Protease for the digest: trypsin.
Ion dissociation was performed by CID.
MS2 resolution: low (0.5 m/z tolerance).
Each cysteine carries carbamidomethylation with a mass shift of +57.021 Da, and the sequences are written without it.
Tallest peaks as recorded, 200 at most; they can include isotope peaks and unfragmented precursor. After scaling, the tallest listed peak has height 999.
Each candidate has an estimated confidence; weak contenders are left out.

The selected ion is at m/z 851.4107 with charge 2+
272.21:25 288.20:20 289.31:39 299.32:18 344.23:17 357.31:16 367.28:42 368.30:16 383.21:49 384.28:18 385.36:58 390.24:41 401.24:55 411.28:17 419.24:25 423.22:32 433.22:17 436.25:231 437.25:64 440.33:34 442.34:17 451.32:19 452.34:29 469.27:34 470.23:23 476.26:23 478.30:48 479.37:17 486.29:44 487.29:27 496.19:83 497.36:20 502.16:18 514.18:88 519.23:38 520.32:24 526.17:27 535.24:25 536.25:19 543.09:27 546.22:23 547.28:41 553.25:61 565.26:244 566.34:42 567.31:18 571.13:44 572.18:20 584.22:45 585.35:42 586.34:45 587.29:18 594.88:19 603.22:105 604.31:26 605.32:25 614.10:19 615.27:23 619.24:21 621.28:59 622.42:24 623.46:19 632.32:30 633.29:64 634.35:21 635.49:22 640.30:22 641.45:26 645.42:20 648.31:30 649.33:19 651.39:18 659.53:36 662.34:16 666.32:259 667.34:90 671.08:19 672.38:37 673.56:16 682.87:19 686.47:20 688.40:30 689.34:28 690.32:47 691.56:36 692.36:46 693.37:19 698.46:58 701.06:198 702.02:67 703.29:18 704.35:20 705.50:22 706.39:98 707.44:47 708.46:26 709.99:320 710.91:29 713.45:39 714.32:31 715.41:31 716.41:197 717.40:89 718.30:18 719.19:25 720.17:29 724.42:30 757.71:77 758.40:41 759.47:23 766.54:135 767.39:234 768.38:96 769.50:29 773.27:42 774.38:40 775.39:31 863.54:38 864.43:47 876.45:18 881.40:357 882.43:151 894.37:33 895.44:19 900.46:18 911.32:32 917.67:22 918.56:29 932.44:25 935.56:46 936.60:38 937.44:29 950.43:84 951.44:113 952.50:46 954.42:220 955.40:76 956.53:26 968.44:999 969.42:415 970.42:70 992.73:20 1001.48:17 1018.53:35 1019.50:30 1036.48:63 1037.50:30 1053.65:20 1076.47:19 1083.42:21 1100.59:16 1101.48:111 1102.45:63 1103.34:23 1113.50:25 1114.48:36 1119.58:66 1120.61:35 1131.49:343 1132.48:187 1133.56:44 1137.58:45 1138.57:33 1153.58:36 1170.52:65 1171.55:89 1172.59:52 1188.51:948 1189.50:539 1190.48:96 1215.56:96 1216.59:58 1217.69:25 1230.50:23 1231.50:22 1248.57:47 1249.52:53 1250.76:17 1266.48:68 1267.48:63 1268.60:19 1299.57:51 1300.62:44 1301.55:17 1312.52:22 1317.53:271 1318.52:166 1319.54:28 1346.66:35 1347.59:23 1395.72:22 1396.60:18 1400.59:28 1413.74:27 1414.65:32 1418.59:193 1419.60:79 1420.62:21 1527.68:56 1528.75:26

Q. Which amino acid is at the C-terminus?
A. The residue is arginine (R).

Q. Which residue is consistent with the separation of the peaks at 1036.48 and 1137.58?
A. A difference of 101.10 is observed; it matches threonine (T), residue mass 101.05.

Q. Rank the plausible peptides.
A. LGITEGYSNTTEFNR (0.99)

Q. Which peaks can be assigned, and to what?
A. b4-H2O (367.28); y3-NH3 (419.24); y3 (436.25); y3 isotope (437.25); a5 (486.29); b5-H2O (496.19); b5-H2O isotope (497.36); b5 (514.18); y4-H2O (547.28); b6-H2O (553.25); y4 (565.26); y5-H2O (648.31); y5 (666.32); y5 isotope (667.34); a7 (706.39); y12++ (709.99); b7-H2O (716.41); b7-H2O isotope (717.40); y13++ (766.54); y6 (767.39); y6 isotope (768.38); y7 (881.40); y7 isotope (882.43); y8-H2O (950.43); y8-NH3 (951.44); y8-NH3 isotope (952.50); y8 (968.44); y8 isotope (969.42); b10-H2O (1018.53); b10 (1036.48); b10 isotope (1037.50); y9-H2O (1113.50); y9-NH3 (1114.48); b11-H2O (1119.58); b11-H2O isotope (1120.61); y9 (1131.49); y9 isotope (1132.48); b11 (1137.58); b11 isotope (1138.57); y10-H2O (1170.52); y10-NH3 (1171.55); y10-NH3 isotope (1172.59); y10 (1188.51); y10 isotope (1189.50); b12-H2O (1248.57); b12-NH3 (1249.52); b12 (1266.48); b12 isotope (1267.48); y11-H2O (1299.57); y11 (1317.53); y11 isotope (1318.52); b13-H2O (1395.72); y12-H2O (1400.59); y12 (1418.59); y12 isotope (1419.60); b14 (1527.68); b14 isotope (1528.75)